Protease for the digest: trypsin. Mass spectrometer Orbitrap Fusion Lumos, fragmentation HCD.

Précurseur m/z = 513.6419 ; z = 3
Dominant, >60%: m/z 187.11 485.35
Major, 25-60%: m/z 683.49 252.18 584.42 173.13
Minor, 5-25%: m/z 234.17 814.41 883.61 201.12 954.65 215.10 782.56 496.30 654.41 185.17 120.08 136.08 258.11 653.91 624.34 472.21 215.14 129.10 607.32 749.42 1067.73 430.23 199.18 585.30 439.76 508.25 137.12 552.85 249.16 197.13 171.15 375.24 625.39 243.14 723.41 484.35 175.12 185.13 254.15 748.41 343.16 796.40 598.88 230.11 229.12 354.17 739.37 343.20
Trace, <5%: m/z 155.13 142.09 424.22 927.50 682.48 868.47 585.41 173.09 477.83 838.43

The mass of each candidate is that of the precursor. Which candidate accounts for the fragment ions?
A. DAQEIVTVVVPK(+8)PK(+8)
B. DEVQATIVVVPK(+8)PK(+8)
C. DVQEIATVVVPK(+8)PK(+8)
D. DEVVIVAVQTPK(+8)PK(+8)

Option C.

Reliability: 99%
Fragment ions: 187.11 a2, 485.35 y4, 683.49 y6, 252.18 y2, 584.42 y5, 173.13 TV-CO internal, 234.17 y2-H2O, 883.61 y8, 201.12 TV internal, 954.65 y9, 215.10 b2, 782.56 y7, 654.41 y12-NH3++, 258.11 QE internal, 653.91 y12-H2O++, 472.21 b4, 215.14 EI-CO internal, 1067.73 y10, 585.30 b5, 137.12 y1-H2O, 197.13 VP internal, 243.14 EI internal, 185.13 IA internal, 343.16 b3, 598.88 y11++, 739.37 b7-H2O, 155.13 y1, 173.09 AT internal, 477.83 y9++, 838.43 b8-H2O